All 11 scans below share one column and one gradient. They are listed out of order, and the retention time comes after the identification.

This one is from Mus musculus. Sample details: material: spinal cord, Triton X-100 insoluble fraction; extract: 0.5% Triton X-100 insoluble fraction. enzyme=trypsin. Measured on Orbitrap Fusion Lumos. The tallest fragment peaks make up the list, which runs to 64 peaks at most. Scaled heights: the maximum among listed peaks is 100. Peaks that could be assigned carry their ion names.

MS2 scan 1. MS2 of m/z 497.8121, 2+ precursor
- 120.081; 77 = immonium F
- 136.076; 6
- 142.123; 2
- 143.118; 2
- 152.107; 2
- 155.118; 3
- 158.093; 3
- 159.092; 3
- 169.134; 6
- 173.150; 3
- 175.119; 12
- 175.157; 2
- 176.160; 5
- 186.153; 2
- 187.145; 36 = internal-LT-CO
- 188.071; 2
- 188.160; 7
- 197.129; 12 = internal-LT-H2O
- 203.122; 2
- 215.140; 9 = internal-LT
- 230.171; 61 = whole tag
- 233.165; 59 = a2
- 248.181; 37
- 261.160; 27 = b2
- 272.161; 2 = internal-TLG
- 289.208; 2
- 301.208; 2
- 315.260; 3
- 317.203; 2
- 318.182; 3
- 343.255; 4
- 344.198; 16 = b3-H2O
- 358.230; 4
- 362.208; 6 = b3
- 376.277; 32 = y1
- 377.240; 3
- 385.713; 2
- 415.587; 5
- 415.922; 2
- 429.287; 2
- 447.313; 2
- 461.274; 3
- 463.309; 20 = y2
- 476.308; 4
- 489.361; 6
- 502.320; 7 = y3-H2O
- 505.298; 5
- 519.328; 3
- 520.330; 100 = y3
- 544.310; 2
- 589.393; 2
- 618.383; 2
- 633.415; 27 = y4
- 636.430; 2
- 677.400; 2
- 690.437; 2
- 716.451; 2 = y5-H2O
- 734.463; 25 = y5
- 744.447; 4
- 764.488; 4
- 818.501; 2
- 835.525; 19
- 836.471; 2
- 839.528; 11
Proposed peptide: FLTLGSK[TMT6plex] (prob. 98%)
Elution time: 64.3 minutes

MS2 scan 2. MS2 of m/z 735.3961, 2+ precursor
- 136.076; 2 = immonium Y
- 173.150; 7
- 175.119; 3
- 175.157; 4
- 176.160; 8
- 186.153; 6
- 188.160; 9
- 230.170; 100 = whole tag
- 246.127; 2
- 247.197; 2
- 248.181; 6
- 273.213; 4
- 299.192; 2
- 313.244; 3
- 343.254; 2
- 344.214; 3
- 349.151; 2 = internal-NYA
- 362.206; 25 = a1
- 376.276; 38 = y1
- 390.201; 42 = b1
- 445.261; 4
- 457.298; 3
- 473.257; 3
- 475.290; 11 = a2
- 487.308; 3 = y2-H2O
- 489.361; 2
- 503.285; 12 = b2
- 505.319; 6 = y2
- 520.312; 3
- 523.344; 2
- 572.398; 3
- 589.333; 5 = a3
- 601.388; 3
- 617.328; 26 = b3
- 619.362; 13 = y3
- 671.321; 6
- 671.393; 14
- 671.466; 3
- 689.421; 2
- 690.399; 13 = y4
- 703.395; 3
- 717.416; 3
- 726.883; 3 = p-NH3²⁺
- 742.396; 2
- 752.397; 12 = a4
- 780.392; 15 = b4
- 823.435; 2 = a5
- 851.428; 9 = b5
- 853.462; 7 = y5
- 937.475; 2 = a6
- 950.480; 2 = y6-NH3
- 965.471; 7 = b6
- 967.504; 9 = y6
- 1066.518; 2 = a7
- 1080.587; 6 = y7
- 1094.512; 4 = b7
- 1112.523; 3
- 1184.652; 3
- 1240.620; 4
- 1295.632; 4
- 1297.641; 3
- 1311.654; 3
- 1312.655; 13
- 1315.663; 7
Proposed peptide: [TMT6plex]-C[Carbamidomethyl]INYANEK[TMT6plex] (prob. 99%)
Elution time: 58.8 minutes

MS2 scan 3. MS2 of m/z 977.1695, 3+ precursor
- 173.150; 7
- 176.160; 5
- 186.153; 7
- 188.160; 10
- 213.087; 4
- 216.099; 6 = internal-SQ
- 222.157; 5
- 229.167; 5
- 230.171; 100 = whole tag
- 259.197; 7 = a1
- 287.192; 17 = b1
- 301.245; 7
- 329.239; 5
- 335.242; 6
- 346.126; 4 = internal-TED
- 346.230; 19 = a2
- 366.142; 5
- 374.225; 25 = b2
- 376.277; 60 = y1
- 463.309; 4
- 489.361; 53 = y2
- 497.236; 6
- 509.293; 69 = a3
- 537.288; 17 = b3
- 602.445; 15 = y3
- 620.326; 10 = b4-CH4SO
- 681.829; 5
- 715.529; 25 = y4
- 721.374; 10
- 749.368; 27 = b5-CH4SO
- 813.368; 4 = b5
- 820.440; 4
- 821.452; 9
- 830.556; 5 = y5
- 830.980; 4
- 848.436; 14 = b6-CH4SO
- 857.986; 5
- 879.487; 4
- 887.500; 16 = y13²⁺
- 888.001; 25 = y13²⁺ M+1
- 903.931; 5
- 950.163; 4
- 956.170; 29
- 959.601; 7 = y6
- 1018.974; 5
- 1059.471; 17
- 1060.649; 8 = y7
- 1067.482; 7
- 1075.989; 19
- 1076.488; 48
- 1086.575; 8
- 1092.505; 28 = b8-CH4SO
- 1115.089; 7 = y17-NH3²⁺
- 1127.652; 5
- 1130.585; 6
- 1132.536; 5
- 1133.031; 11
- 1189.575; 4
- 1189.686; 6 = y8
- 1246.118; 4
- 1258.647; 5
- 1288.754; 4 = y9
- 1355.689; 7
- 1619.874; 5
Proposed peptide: [TMT6plex]-GSYM[Oxidation]EVEDNRSQVETEDLILK[TMT6plex] (prob. 99%)
Elution time: 93.1 minutes

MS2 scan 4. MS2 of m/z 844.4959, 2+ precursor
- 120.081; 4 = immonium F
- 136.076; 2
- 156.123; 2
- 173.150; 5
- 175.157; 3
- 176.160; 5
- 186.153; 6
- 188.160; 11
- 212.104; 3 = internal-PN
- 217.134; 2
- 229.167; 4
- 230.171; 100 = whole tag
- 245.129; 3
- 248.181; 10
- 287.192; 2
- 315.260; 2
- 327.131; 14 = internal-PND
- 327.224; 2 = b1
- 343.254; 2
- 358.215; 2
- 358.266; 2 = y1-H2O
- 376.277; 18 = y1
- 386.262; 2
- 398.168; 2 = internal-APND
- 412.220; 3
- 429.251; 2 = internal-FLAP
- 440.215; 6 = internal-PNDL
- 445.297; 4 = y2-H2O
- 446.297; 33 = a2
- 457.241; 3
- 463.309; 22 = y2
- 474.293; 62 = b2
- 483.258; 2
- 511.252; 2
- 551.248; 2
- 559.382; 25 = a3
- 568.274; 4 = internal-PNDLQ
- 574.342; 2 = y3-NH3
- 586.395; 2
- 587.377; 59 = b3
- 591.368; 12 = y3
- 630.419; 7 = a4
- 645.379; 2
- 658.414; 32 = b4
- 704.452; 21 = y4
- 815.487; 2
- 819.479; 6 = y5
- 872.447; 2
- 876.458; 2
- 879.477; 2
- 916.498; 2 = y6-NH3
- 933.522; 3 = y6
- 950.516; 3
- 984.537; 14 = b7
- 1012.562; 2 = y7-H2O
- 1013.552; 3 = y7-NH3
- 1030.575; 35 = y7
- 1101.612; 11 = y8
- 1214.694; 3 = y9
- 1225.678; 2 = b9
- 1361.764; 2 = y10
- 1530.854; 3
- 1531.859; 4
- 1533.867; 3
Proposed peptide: [TMT6plex]-PFLAPNDLQSK[TMT6plex] (prob. 99%)
Elution time: 88.7 minutes

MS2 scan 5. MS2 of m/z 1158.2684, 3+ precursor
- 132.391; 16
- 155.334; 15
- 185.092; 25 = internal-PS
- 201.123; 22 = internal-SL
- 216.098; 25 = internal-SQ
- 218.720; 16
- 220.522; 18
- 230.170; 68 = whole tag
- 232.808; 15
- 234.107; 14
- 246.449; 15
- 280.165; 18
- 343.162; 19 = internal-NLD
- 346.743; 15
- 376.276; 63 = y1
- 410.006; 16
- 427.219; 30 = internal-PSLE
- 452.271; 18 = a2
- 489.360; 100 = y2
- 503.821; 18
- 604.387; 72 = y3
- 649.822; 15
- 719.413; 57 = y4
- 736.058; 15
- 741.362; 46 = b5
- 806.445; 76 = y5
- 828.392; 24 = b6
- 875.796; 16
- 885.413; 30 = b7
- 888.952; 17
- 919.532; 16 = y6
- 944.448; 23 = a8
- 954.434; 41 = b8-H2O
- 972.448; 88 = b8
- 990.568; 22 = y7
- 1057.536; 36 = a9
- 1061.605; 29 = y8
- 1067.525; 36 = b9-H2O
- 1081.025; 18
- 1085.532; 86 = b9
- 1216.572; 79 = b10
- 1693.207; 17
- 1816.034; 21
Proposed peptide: [TMT6plex]-SYSSSSGSLMPSLENLDLSQVAAISN[Deamidated]DLK[TMT6plex] (prob. 99%)
Elution time: 126.7 minutes

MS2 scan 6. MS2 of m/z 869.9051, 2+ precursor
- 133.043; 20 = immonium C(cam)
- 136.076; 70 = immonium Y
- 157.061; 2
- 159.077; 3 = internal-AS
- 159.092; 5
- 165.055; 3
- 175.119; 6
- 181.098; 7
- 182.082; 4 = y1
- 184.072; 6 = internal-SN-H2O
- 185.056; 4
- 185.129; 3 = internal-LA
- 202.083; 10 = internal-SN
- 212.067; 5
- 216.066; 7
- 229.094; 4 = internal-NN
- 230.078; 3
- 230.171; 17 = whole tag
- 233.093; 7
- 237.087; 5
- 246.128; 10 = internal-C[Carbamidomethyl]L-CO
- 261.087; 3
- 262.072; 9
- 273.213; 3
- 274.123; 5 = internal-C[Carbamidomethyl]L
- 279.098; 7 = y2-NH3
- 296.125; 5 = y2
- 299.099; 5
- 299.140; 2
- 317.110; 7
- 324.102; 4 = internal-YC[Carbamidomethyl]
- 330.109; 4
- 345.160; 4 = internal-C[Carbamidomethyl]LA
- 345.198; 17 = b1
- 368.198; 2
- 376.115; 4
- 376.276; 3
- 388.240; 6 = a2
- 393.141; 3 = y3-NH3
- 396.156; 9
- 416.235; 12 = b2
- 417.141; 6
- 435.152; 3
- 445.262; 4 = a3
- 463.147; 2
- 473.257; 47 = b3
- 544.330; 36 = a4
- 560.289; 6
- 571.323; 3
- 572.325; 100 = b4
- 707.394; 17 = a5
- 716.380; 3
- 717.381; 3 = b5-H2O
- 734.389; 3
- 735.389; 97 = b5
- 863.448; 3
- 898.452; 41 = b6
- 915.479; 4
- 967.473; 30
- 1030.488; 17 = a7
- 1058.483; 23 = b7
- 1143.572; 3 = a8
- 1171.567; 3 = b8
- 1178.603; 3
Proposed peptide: [TMT6plex]-DAGVYYC[Carbamidomethyl]LASNNY (prob. 99%)
Elution time: 94.0 minutes

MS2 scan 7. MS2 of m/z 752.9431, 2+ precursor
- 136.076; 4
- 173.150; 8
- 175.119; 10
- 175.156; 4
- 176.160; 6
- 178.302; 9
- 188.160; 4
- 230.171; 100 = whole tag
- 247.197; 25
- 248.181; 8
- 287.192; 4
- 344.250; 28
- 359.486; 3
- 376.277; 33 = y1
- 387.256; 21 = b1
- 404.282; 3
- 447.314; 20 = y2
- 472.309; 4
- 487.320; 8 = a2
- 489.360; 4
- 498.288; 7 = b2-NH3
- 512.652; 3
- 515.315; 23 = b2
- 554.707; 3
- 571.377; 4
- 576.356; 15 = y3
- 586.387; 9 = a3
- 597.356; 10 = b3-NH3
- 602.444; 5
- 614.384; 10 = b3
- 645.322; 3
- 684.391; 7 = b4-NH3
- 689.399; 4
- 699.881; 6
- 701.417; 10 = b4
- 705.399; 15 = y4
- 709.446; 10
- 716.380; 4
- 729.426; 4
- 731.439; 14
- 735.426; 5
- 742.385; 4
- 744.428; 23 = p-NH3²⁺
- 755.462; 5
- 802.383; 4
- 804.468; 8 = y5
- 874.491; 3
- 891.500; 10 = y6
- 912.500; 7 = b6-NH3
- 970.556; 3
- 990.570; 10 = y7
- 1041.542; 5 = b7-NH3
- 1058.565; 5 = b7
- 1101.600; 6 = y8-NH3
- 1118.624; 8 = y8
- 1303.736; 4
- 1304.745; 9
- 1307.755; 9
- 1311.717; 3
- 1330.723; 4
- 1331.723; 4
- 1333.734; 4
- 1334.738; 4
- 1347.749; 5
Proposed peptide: [TMT6plex]-R[Deamidated]QVSVEEAK[TMT6plex] (prob. 90%)
Elution time: 52.4 minutes

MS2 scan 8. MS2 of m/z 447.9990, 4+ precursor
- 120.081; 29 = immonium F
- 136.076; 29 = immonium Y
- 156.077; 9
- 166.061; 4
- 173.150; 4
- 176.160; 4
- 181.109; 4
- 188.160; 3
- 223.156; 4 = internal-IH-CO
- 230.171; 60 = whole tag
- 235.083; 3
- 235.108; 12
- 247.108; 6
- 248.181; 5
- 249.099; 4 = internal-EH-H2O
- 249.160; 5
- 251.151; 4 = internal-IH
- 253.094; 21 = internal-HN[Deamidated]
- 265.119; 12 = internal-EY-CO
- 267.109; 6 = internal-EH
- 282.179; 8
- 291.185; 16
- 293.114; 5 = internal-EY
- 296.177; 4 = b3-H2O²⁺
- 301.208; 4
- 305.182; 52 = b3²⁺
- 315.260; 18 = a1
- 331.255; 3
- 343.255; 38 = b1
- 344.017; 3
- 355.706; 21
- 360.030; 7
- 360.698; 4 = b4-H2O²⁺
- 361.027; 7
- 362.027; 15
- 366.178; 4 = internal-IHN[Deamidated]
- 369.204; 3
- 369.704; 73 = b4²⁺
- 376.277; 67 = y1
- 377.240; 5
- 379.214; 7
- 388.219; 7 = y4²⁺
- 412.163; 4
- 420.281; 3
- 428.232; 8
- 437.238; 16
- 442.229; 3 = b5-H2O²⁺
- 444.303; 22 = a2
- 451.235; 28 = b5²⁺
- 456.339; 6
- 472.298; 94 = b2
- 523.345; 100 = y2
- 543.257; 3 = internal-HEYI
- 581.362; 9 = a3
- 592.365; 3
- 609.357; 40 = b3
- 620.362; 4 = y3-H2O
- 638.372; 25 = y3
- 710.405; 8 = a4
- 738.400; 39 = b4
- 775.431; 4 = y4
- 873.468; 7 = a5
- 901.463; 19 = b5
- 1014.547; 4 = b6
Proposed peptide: [TMT6plex]-LEHEYIHN[Deamidated]FK[TMT6plex] (prob. 99%)
Elution time: 78.8 minutes

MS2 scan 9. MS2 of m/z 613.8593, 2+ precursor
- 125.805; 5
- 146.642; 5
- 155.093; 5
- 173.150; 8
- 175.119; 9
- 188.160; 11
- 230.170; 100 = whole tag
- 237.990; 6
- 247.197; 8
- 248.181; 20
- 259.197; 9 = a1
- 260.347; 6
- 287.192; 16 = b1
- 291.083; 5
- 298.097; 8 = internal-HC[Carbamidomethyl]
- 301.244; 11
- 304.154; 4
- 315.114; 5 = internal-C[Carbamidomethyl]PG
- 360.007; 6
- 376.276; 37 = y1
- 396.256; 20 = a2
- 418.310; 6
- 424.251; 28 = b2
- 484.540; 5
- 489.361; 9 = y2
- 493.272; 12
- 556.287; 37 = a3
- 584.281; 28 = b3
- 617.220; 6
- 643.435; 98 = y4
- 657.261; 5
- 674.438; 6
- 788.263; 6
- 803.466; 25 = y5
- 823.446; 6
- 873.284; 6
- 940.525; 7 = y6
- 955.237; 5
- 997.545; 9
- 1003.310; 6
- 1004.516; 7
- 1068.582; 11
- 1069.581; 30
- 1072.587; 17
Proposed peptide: [TMT6plex]-GHC[Carbamidomethyl]PGLK[TMT6plex] (prob. 95%)
Elution time: 28.8 minutes

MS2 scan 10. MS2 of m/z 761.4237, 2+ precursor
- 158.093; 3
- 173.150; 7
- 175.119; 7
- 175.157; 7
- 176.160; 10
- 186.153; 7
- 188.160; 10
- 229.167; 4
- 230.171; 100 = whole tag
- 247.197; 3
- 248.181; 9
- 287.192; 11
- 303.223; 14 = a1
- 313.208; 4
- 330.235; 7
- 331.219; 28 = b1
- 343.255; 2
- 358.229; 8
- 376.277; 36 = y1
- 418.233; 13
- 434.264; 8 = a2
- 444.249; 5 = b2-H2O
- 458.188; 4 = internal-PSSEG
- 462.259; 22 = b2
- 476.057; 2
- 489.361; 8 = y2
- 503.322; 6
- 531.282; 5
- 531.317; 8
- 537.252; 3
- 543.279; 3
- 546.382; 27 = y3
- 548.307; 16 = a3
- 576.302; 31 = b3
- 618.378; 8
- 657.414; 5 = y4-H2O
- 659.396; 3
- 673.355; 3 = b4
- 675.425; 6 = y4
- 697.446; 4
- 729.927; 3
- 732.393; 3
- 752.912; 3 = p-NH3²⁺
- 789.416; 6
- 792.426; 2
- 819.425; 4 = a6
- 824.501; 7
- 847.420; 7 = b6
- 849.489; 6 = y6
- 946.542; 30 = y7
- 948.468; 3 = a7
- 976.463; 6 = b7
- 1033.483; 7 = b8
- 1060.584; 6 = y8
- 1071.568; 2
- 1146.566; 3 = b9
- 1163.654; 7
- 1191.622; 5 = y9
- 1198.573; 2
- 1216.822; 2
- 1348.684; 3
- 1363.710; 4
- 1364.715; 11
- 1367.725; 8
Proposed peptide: [TMT6plex]-TMNPSSEGLK[TMT6plex] (prob. 99%)
Elution time: 64.5 minutes

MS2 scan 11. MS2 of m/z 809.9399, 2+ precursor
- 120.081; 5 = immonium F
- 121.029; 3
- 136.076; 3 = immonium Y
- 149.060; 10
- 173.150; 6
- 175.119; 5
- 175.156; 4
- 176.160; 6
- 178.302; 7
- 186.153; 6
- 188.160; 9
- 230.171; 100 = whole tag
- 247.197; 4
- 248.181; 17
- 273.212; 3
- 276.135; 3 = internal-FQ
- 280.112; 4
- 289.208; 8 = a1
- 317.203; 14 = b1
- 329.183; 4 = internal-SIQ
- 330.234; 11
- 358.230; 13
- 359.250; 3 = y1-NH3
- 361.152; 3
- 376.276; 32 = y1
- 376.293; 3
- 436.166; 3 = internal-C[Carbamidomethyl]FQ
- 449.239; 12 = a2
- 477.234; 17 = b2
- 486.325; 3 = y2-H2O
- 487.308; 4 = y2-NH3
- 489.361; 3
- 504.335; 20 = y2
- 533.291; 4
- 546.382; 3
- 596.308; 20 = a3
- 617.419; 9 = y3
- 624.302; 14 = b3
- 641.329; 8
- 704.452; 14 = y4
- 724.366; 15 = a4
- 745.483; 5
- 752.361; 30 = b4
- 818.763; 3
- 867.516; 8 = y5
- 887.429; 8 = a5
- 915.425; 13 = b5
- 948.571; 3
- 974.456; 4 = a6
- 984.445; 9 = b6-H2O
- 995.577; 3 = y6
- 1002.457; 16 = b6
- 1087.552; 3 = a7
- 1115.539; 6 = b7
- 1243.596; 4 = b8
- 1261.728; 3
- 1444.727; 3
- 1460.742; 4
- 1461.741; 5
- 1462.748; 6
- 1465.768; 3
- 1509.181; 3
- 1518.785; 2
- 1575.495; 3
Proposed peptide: [TMT6plex]-SC[Carbamidomethyl]FQYSIQK[TMT6plex] (prob. 99%)
Elution time: 72.0 minutes